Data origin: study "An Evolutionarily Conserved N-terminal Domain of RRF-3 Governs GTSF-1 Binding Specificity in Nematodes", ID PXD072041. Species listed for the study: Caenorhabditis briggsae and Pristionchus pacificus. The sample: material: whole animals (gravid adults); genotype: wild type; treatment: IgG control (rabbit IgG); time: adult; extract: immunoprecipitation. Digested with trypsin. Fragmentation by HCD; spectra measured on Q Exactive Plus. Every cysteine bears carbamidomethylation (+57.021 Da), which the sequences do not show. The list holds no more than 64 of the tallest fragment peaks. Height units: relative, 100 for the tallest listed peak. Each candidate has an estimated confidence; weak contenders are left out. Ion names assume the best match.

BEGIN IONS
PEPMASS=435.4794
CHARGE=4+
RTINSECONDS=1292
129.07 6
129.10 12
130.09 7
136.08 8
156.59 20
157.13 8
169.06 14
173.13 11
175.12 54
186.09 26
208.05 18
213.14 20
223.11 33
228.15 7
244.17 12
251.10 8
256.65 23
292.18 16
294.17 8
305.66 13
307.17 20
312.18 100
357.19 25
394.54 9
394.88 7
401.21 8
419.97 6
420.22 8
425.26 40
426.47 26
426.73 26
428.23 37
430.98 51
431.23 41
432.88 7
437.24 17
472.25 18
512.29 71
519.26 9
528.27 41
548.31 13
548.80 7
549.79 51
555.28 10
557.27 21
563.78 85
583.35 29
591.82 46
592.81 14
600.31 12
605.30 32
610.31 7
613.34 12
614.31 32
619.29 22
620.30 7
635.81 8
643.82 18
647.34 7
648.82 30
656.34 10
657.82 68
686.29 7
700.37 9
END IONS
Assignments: y2 2+ = 156.59 | y1 = 175.12 | y3 2+ = 213.14 | b2 = 228.15 | y4 2+ = 256.65 | y2-H2O = 294.17 | y5 2+ = 307.17 | y2 = 312.18 | b3 = 357.19 | y11 3+ = 394.88 | y3 = 425.26 | b4 = 428.23 | precursor-H2O 4+ = 430.98 | precursor-NH3 4+ = 431.23 | y4 = 512.29 | b10-H2O 2+ = 519.26 | b10 2+ = 528.27 | y10 2+ = 548.31 | b5 = 557.27 | b11 2+ = 563.78 | y11 2+ = 591.82 | b12-H2O 2+ = 605.30 | y5 = 613.34 | b12 2+ = 614.31 | y12-H2O 2+ = 647.34 | b13-H2O 2+ = 648.82 | y12 2+ = 656.34 | b13 2+ = 657.82
Top hit: RAEAESARPSATSIHR
Match probability: 99%
Chemical formula: C70H119N27O25 | Calculated mass: 1737.8870 Da | Precursor error: +0.8 ppm | Share of listed intensity explained: 64% | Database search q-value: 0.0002 | Protein's organism: Pristionchus pacificus | Order taken from the database: R1-A2, A7-S10